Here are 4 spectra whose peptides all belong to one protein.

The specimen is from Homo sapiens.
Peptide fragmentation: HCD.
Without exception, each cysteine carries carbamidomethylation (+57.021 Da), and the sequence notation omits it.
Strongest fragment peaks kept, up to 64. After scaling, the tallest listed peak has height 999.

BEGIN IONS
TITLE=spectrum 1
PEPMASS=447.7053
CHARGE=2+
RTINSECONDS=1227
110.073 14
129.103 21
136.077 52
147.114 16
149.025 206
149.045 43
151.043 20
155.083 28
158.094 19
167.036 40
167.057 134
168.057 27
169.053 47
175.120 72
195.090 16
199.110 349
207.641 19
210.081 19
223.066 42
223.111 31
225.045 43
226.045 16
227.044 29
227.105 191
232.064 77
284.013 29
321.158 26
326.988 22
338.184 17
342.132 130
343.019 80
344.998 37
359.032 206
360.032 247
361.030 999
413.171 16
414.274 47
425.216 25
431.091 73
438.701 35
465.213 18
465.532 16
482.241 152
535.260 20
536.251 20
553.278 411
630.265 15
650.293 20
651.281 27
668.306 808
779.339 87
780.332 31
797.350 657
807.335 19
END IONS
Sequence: PEDAGSYR
Certainty: 0.99
Alternatives: none
Assignments: imm(Y) (136.08), y1-NH3 (158.09), y1 (175.12), a2 (199.11), b2 (227.11), y2-NH3 (321.16), y2 (338.18), b3 (342.13), b4 (413.17), y3 (425.22), p-H2O²⁺ (438.70), y4-NH3 (465.21), y4 (482.24), y5-NH3 (536.25), y5 (553.28), y6-H2O (650.29), y6-NH3 (651.28), y6 (668.31), y7-H2O (779.34), y7 (797.35)

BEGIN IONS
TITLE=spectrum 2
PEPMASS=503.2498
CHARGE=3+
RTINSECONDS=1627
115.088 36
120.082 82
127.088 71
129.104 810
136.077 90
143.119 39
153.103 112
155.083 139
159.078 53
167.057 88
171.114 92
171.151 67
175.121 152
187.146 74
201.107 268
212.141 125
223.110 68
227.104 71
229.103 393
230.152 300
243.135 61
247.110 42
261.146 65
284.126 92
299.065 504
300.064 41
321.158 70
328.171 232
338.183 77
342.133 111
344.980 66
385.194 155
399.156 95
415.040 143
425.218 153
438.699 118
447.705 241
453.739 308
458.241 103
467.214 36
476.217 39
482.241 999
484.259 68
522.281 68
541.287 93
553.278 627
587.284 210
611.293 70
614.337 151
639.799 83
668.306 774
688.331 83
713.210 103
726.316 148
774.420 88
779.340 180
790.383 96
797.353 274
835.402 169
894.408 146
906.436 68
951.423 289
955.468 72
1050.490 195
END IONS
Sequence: TKPMVGPEDAGSYR
Certainty: 0.98
Alternatives: none
Assignments: GP-CO internal (127.09), imm(Y) (136.08), GP internal (155.08), y1 (175.12), PM-CO internal (201.11), b2-H2O (212.14), PE internal (227.10), PM internal (229.10), b2 (230.15), GPE internal (284.13), y2-NH3 (321.16), PMV internal (328.17), y2 (338.18), PED internal (342.13), PMVG internal (385.19), GPED internal (399.16), y3 (425.22), y8-H2O²⁺ (438.70), y8²⁺ (447.71), y9-H2O²⁺ (467.21), y9²⁺ (476.22), y4 (482.24), y5 (553.28), PMVGPE internal (611.29), b6 (614.34), y12²⁺ (639.80), y6 (668.31), y7-H2O (779.34), y7 (797.35), y8 (894.41), y9 (951.42), b9 (955.47), y10 (1050.49)

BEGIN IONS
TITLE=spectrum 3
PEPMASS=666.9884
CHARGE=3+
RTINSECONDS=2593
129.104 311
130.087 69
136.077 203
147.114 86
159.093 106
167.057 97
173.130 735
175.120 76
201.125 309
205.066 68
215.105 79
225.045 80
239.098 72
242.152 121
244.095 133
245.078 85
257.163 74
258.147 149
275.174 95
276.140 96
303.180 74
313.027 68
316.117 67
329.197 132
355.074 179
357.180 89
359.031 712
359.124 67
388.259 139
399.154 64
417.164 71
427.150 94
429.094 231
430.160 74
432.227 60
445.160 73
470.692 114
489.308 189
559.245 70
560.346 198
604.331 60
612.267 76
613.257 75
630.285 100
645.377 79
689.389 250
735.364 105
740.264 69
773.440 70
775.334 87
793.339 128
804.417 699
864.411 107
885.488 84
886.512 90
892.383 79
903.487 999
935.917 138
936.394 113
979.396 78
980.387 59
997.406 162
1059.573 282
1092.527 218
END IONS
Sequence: SLNEDAYM[+15.9949]GVVDEATLQK
Certainty: 0.99
Alternatives: none
Assignments: y1-H2O (129.10), y1-NH3 (130.09), imm(Y) (136.08), y1 (147.11), a2 (173.13), b2 (201.13), M[+15.9949]G internal (205.07), VD internal (215.11), LQ internal (242.15), NE internal (244.10), ED internal (245.08), y2-H2O (257.16), y2-NH3 (258.15), y2 (275.17), EDA internal (316.12), LNE internal (357.18), NED internal (359.12), y3 (388.26), DEAT internal (417.16), NEDA internal (430.16), y4 (489.31), b5 (559.25), y5 (560.35), b6-H2O (612.27), b6-NH3 (613.26), b6 (630.29), y6 (689.39), b7-H2O (775.33), b7 (793.34), y7 (804.42), y8 (903.49), b9-H2O (979.40), b9 (997.41), y10 (1059.57)

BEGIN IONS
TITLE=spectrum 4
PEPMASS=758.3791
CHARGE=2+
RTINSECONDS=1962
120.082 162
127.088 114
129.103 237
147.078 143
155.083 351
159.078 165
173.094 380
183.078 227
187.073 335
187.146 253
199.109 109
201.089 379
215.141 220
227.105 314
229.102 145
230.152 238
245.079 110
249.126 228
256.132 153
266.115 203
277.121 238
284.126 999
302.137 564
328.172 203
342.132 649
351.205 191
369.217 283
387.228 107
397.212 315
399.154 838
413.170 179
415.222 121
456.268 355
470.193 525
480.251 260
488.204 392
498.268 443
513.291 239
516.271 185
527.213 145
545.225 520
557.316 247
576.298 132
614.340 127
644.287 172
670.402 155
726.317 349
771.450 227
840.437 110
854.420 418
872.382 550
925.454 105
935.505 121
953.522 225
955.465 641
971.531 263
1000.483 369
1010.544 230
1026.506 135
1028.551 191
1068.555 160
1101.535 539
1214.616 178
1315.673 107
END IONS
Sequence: EATLTKPMVGPEDAG
Certainty: 0.99
Alternatives: none
Assignments: GP-CO internal (127.09), y2 (147.08), GP internal (155.08), DA-CO internal (159.08), a2 (173.09), b2-H2O (183.08), DA internal (187.07), TL-CO internal (187.15), PE-CO internal (199.11), b2 (201.09), TL internal (215.14), PE internal (227.11), PM internal (229.10), TK internal (230.15), ED internal (245.08), b3-H2O (284.13), b3 (302.14), PMV internal (328.17), PED internal (342.13), a4 (387.23), b4-H2O (397.21), GPED internal (399.15), PEDA internal (413.17), b4 (415.22), KPMV internal (456.27), y5-H2O (470.19), y5 (488.20), b5 (516.27), y6-H2O (527.21), y6 (545.23), y7 (644.29), y9 (872.38), b9-H2O (953.52), b9 (971.53), y10 (1000.48), b10-H2O (1010.54), b10 (1028.55), y11 (1101.54), y12 (1214.62), y13 (1315.67)

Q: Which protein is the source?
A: Izumo sperm-egg fusion protein 1 (IZUMO1, Q8IYV9).

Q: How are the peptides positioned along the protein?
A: SLNEDAYMGVVDEATLQK (68-85), EATLTKPMVGPEDAG (215-229), TKPMVGPEDAGSYR (219-232), PEDAGSYR (225-232).

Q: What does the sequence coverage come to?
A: 10% of the sequence (36 out of 350 residues).